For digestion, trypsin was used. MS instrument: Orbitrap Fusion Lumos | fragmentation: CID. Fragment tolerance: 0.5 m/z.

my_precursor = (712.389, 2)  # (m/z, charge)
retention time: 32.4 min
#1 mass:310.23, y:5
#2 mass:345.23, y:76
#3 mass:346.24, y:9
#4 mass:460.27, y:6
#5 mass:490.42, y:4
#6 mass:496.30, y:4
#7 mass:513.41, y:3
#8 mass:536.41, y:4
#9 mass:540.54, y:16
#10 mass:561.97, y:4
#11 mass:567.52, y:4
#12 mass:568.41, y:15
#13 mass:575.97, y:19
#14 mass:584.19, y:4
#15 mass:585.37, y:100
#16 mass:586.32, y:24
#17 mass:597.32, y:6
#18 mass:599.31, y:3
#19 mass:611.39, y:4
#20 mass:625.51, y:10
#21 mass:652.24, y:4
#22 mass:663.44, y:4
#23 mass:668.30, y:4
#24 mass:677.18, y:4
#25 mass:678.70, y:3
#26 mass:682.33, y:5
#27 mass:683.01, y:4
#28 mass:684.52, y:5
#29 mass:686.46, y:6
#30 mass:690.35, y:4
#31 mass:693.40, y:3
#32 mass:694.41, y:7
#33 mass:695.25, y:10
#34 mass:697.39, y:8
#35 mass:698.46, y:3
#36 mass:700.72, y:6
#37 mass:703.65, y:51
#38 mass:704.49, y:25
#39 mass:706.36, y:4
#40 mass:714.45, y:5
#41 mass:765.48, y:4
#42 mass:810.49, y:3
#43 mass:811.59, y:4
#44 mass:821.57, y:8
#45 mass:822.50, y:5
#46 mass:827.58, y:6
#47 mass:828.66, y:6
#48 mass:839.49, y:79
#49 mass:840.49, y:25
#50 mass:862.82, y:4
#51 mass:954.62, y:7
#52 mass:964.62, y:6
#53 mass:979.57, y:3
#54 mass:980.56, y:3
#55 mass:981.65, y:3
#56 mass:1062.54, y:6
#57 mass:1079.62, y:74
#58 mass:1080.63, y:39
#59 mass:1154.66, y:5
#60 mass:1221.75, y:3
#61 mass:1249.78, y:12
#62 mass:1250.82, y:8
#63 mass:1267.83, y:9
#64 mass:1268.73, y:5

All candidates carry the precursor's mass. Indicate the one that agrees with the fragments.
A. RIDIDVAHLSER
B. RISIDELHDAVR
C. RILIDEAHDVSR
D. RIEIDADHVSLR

Final answer: B, RISIDELHDAVR. b and y ions matched in the spectrum: 6 for A, 16 for B, 8 for C and 8 for D.

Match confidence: 0.99
Peak identities: y3 (345.23), y4 (460.27), b9^2+ (540.54), b5-17 (568.41), b10^2+ (575.97), b5 (585.37), b5 M+1 (586.32), y5 (597.32), b11^2+ or y11-18^2+ (625.51), a6 (686.46), y6-17 (693.40), b6-17 (697.39), b6-17 M+1 (698.46), precursor-18^2+ (703.65), b6 (714.45), b7-17 (810.49), y7-18 (821.57), b7 (827.58), y7 (839.49), y7 M+1 (840.49), y8 (954.62), b8 (964.62), b9-17 (1062.54), b9 (1079.62), b9 M+1 (1080.63), y10 (1154.66), a11 (1221.75), b11 (1249.78), b11 M+1 (1250.82), y11 (1267.83), y11 M+1 (1268.73)